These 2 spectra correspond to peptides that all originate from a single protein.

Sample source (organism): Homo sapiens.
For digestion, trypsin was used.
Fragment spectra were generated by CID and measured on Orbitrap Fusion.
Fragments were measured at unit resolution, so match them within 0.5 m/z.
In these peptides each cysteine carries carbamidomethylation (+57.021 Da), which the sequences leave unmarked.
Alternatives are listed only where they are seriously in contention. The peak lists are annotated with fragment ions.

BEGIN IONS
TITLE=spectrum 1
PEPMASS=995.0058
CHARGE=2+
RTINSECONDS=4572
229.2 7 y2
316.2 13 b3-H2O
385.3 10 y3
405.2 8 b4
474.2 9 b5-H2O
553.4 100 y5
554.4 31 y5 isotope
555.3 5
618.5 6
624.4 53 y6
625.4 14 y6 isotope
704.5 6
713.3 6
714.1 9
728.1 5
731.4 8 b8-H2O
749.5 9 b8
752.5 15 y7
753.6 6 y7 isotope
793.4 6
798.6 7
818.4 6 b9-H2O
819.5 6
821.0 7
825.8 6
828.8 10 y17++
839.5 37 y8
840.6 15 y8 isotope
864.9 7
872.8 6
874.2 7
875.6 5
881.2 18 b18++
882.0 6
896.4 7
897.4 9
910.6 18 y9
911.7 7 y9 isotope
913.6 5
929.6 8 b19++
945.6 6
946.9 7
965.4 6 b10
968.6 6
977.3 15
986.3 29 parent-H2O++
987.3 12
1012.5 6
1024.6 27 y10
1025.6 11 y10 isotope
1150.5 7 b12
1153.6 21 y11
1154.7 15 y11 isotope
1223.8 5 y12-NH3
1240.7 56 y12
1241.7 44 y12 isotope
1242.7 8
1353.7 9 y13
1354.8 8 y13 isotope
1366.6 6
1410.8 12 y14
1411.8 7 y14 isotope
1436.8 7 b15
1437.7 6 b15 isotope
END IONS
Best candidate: FSVASSGLSENASQAPARPL, secure, 99%

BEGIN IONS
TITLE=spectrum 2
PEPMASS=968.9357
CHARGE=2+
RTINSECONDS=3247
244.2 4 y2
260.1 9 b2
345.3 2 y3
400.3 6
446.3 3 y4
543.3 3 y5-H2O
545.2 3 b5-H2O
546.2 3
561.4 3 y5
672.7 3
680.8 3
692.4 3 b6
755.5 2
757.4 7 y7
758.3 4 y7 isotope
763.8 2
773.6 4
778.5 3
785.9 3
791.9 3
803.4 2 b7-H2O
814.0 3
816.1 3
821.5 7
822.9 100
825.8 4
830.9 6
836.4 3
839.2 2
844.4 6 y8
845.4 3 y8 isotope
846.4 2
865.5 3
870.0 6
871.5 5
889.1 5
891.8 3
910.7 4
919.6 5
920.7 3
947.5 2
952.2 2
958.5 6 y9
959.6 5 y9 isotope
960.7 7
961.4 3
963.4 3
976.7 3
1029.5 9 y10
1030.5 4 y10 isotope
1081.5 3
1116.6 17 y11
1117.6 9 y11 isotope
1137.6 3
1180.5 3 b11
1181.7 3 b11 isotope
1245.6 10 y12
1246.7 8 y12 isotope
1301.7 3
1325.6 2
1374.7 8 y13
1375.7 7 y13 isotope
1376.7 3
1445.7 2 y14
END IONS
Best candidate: MQMTAEESANSPVDTTPK, secure, 99%

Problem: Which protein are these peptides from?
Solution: Ankyrin repeat domain-containing protein 11 (ANKRD11, Q6UB99).